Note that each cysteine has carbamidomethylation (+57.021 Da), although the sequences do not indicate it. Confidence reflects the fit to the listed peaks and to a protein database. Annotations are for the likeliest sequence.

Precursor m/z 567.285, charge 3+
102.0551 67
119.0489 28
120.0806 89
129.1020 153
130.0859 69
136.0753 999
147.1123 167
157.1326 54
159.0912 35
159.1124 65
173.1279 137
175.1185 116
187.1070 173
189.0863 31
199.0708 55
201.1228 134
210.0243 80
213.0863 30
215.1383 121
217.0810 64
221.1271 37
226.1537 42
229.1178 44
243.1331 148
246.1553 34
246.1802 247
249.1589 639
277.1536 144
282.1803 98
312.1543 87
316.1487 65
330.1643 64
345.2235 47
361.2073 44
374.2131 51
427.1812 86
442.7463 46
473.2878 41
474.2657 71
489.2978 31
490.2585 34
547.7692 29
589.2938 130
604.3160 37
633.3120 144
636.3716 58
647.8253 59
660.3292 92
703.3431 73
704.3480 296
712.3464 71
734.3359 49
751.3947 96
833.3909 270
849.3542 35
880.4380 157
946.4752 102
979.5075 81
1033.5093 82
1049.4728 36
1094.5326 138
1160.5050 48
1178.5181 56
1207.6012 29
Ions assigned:
  147.1123 y1
  246.1802 y2
  361.2073 y3
  489.2978 y4
  636.3716 y5
  751.3947 y6
  880.4380 y7
  979.5075 y8
  490.2585 y8 2+
  1094.5326 y9
  547.7692 y9 2+
  604.3160 y10 2+
  647.8253 y11 2+
  712.3464 y12 2+
  277.1536 b2
  129.1020 y1-H2O
  130.0859 y1-NH3
  249.1589 a2
  173.1279 SL-CO internal
  189.0863 ES-CO internal
  199.0708 ES-H2O internal
  201.1228 SL internal
  215.1383 LE-CO internal
  217.0810 ES internal
  229.1178 LD internal
  243.1331 LE internal
  312.1543 LES-H2O internal
  316.1487 SLD internal
  330.1643 LES internal
  102.0551 Imm-E
  120.0806 Imm-F
  136.0753 Imm-Y
Call: YLESLDVEDFKDVK
Match probability: 0.99
Matched intensity: 63% | Neutral mass: 1698.833 Da
Probably mixed in: VSLEACVQAR, 2+, precursor 566.79. Ions: y1 175.1185, b2 187.1070, y2 246.1553, y3 374.2131, y5 633.3120, y6 704.3480, y7 833.3909, y8 946.4752, y9 1033.5093

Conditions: organism=Marchantia polymorpha. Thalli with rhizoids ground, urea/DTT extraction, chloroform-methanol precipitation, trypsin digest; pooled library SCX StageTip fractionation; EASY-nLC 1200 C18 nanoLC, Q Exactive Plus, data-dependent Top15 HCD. The protease here was trypsin. These are HCD spectra acquired on Q Exactive Plus.